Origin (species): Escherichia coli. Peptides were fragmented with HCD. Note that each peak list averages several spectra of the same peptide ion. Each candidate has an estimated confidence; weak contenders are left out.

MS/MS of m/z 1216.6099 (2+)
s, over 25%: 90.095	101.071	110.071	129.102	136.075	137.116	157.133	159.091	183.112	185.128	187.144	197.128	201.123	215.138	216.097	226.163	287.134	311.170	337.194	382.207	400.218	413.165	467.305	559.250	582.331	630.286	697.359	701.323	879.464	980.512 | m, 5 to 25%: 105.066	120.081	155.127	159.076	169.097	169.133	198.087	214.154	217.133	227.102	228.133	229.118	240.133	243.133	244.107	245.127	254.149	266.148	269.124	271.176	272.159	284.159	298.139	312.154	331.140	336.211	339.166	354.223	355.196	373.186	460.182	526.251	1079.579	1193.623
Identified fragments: b2 +LA = 185.128 | b3 +S = 272.159 | b4 +Q = 400.218 | y1-H2O = 129.102 | y2-NH3 = 201.123 | y14-H2O^2 = 879.464 | b3-H2O = 254.149 | b4-H2O = 382.207 | b6-H2O = 582.331 | a2 = 157.133 | int ASQ-H2O = 269.124 | int ASQ = 287.134 | int SGW = 331.140 | int SGWE = 460.182 | Q immonium = 101.071 | W immonium = 159.091
Potential peptides:
1. LASQLSGWELNVM[+57.0215]T[+57.0215]VDDLQAK	55%